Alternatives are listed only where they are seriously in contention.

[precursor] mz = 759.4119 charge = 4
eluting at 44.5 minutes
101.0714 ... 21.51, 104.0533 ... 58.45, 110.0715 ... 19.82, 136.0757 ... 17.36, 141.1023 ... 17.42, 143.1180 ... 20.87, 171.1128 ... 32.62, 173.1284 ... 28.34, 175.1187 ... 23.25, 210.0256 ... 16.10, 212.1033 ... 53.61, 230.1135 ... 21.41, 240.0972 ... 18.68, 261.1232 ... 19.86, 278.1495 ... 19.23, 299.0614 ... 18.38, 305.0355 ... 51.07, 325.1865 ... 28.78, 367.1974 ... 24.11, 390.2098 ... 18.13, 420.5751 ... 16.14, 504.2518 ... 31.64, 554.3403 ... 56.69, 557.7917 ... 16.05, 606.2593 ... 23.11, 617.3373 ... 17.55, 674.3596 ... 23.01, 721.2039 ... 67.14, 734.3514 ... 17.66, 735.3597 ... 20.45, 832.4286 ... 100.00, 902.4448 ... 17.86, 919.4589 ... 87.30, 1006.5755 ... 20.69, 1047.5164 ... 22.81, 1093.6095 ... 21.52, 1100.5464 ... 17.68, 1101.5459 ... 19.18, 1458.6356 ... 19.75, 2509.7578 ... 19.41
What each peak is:
175.12 → y(1) +R
390.21 → y(3) +QS
504.25 → y(4) +N
617.34 → y(5) +L
674.36 → y(6) +G
832.43 → y(8) +GT
919.46 → y(9) +S
1047.52 → y(10) +Q
171.11 → b(2) +GL
554.34 → b(5) +NLR
1006.58 → b(9)
1093.61 → b(10) +S
143.12 → a(2)
212.10 → internal PN
230.11 → internal TQ
325.19 → internal LPN
101.07 → immonium Q
Suggested sequence: GLNLRPNQLSTQILPNLNQSGTGLNQSR via the M+1 peak - 0.75 or GLNLRPNQLSTQILPN(deam)LNQSGTGLNQSR - 0.05
Deamidation and a 13C precursor both add about 1 Da.
Neutral mass: 3033.618 Da (M+1 peak)

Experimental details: Taxon: Homo sapiens. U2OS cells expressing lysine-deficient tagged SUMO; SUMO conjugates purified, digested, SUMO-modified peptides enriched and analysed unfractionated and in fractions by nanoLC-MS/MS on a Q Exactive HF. Experimental condition: strain: U2OS; material: cells; method: Q Exactive HF; fraction: F6. Proteins were proteolysed with trypsin. These are HCD spectra.